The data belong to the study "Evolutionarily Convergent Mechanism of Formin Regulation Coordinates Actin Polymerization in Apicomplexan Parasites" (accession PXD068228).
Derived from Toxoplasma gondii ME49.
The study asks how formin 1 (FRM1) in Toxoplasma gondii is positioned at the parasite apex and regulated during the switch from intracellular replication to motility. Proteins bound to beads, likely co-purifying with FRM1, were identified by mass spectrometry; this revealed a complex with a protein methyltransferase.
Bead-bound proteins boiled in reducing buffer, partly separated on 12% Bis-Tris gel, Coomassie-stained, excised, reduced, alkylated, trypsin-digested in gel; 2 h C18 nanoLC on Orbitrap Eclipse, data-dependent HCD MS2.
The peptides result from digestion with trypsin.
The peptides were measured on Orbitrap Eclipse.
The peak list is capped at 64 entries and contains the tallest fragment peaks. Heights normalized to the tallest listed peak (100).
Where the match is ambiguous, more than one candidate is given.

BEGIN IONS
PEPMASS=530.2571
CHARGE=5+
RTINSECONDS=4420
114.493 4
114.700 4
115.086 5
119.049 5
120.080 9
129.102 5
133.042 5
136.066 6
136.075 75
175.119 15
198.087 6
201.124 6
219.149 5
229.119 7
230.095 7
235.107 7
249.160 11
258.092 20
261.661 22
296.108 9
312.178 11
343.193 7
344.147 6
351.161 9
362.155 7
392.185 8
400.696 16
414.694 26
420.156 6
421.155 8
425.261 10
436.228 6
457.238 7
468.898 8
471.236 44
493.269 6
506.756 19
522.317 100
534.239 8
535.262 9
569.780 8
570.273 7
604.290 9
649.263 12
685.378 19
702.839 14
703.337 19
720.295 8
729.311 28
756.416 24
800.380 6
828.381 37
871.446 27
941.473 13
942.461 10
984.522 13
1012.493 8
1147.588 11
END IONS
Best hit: SHHYGFVLAGSSPC(cam)YLDAYPLHR
Certainty: almost certain, 99%
Modifications: carbamidomethylation on C14; Chemical formula: C121H171N33O33S; Monoisotopic mass: 2646.2438 Da; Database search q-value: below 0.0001; Source protein: Arginine decarboxylase (TGME49_280700, A0A125YK43); Organism: Toxoplasma gondii
Fragment matches: y4+ = 522.317, immonium Y = 136.075, b8++ = 471.236, b7+ = 828.381, b6+ = 729.311, y7+ = 871.446, b7++ = 414.694, y6+ = 756.416, y4++ = 261.661, PC(cam) internal = 258.092, b9++ = 506.756, y5+ = 685.378, y11++ iso1 = 703.337, y1+ = 175.119, y11++ = 702.839, y8+ = 984.522, b8+ = 941.473, PC(cam)YLD internal = 649.263, y2+ = 312.178, y9+ = 1147.588, y3+ = 425.261, immonium F = 120.080, b10++ = 535.262, YLD internal = 392.185, b11-H2O++ = 569.780, PC(cam)Y internal = 421.155, y11+++ = 468.898, PC(cam)YL internal = 534.239, b9+ = 1012.493, PC(cam)-CO internal = 230.095, y5++ = 343.193, AY internal = 235.107, LD internal = 229.119, b3+ = 362.155, a7+ = 800.380, y7++ = 436.228, LD-CO internal = 201.124, b3-H2O+ = 344.147, immonium C(cam) = 133.042